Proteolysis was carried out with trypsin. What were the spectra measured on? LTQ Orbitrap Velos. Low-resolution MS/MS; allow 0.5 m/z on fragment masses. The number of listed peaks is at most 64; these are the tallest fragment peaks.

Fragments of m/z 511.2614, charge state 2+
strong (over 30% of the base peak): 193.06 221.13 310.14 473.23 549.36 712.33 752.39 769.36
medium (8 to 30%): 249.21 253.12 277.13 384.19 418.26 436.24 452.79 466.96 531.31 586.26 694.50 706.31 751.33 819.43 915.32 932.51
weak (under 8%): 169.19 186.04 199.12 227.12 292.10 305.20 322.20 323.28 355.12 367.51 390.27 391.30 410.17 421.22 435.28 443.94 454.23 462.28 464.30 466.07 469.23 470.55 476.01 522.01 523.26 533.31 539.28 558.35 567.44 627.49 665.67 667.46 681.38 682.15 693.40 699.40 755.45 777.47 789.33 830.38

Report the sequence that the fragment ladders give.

Converting the precursor at m/z 511.2614 (2+) to neutral mass gives 1020.508 Da.

y ions in order from the C-terminus, measured from water plus a proton (19.018):
y2 253.12: +234.10 = possibly A + Y, or F + S, or H + P, or M(+15.99) + S (order not shown)
y3 310.14: +57.02 = G
y4 473.23: +163.09 = Y
y5 586.26: +113.03 = L/I
y6 699.40: +113.14 = L/I
Remainder from the last y ion to MH+: 322.12 = a gap that this step does not resolve

From a start of one proton (1.007), the b ions read from the N-terminal end:
b2 186.04: +185.03 = possibly A + N, or G + K/Q (order not shown)
b4 436.24: +250.20 = possibly H + L/I, or S + Y (order not shown)
b5 549.36: +113.12 = L/I
b6 712.33: +162.97 = Y
b7 769.36: +57.03 = G
b8 932.51: +163.15 = Y
From the final b ion to the full peptide (MH+, water subtracted): 70.99 = A

Joining the ladders at b 186.04 and y 699.40: 137.08 = H

Together the steps give [gap 185.03]HLLYGYA, with each open stretch written as its mass. L = Leu or Ile.

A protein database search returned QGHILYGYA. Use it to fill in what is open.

QG accounts for the 185.03 gap (calc. 185.080).
Peptide mass: 1020.503 Da (calculated).

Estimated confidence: secure, 99%
What each peak is: 169.19 b2-17; 186.04 b2; 253.12 y2; 292.10 y3-18; 305.20 b3-18; 310.14 y3; 418.26 b4-18; 436.24 b4; 466.96 b8(2+); 473.23 y4; 531.31 b5-18; 549.36 b5; 586.26 y5; 681.38 y6-18; 694.50 b6-18; 699.40 y6; 712.33 b6; 751.33 b7-18; 752.39 b7-17; 769.36 b7; 932.51 b8